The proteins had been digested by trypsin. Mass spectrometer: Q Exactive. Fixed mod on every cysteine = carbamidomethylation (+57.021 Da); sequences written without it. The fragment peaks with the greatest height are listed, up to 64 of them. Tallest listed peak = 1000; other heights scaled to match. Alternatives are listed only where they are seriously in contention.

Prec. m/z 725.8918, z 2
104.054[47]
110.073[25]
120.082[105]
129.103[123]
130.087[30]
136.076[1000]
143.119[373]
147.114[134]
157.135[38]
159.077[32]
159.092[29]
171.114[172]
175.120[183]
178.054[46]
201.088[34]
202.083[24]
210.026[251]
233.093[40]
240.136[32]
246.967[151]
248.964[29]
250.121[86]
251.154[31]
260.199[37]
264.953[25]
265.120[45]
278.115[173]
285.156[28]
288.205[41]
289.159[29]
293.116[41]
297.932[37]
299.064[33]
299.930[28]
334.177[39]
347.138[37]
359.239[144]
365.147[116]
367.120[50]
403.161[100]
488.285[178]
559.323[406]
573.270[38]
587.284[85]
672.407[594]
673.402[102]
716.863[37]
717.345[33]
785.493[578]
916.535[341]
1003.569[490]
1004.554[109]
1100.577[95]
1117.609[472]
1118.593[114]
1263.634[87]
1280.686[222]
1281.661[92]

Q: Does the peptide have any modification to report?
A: Modifications to report: none.

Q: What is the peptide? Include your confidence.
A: GIYNSMLIAEAIR
Certainty: 99%
Other contenders: none close

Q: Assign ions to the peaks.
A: 104.054 imm M | 136.076 imm Y | 143.119 a(2) | 171.114 b(2) | 175.120 y(1) | 201.088 internal-AE | 202.083 internal-NS | 250.121 internal-YN-CO | 278.115 internal-YN | 288.205 y(2) | 334.177 b(3) | 347.138 internal-YNS-H2O | 359.239 y(3) | 365.147 internal-YNS | 488.285 y(4) | 559.323 y(5) | 672.407 y(6) | 785.493 y(7) | 916.535 y(8) | 1003.569 y(9) | 1100.577 y(10)-NH3 | 1117.609 y(10) | 1280.686 y(11)

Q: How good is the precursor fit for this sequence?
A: The expected m/z is 725.8898, making the error +2.8 ppm.

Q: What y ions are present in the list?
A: y1, y2, y3, y4, y5, y6, y7, y8, y9, y10 and y11.

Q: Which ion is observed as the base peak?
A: The peak at m/z 136.076 is the ion imm Y, which here means the immonium ion of tyrosine.

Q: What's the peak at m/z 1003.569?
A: Assignment for m/z 1003.569: y(9), i.e. the last 9 residues (SMLIAEAIR), charge 1+.